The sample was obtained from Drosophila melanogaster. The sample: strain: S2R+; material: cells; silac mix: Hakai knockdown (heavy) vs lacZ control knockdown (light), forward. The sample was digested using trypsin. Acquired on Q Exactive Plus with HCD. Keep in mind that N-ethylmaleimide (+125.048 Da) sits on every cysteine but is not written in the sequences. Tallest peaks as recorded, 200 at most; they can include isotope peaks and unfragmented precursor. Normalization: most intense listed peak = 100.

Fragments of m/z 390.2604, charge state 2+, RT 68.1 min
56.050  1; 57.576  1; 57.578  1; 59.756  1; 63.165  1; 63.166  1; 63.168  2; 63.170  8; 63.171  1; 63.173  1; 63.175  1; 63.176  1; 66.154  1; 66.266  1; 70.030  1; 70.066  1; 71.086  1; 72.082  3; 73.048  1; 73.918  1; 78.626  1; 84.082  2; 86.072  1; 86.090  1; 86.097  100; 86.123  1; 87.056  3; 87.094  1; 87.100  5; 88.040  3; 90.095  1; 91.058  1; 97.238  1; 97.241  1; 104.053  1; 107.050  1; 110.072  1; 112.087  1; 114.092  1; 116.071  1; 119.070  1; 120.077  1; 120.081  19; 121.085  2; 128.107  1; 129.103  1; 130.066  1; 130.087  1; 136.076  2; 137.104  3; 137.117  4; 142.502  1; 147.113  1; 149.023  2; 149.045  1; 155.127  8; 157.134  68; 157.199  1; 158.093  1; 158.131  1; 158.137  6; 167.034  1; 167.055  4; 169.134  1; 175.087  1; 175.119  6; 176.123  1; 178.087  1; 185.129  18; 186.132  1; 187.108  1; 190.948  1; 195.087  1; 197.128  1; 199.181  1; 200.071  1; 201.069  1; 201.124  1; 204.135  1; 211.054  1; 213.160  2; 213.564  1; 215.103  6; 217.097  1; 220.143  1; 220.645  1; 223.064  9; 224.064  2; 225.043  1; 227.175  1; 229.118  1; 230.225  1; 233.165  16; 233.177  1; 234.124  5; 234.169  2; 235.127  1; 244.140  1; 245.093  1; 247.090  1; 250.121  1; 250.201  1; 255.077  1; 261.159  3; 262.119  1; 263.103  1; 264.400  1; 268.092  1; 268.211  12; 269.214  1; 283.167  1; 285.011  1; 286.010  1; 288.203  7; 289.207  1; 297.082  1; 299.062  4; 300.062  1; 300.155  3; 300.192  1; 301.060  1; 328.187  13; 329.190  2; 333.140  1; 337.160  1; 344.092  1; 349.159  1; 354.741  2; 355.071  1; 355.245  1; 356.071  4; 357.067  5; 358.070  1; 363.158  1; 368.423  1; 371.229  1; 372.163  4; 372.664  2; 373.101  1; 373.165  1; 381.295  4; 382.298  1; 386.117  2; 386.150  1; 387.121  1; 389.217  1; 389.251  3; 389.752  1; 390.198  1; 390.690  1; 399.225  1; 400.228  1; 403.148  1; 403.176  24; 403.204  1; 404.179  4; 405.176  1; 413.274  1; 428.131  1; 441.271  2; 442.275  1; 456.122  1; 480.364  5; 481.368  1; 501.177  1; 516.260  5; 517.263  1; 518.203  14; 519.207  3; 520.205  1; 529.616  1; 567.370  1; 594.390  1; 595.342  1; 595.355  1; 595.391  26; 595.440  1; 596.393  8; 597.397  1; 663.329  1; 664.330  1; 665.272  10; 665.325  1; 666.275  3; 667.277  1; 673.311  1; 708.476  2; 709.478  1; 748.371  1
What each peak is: 72.082 (Imm-V), 86.097 (Imm-L/I), 88.040 (Imm-D), 137.117 (y1-H2O), 155.127 (y1), 157.134 (a2), 185.129 (b2), 186.132 (b2 13C), 187.108 (internal-DV-CO), 199.181 (internal-II-CO), 201.124 (internal-LD-CO), 213.160 (internal-VI), 215.103 (internal-DV), 227.175 (internal-II), 229.118 (internal-LD), 250.201 (y2-H2O), 268.211 (y2), 269.214 (y2 13C), 300.155 (b3), 328.187 (internal-LDV), 329.190 (internal-LDV 13C), 354.741 (y6 2+), 355.245 (y6 2+ 13C), 371.229 (a4), 381.295 (y3), 382.298 (y3 13C), 399.225 (b4), 400.228 (b4 13C), 441.271 (internal-LDVI), 442.275 (internal-LDVI 13C), 480.364 (y4), 481.368 (y4 13C), 595.391 (y5), 596.393 (y5 13C), 597.397 (y5 13C2), 708.476 (y6), 709.478 (y6 13C)
Rank 1: ALDVIIK(+8) (firm)
Modifications: a heavy SILAC label on K7
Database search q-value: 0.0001
Residues the ladder does not order: none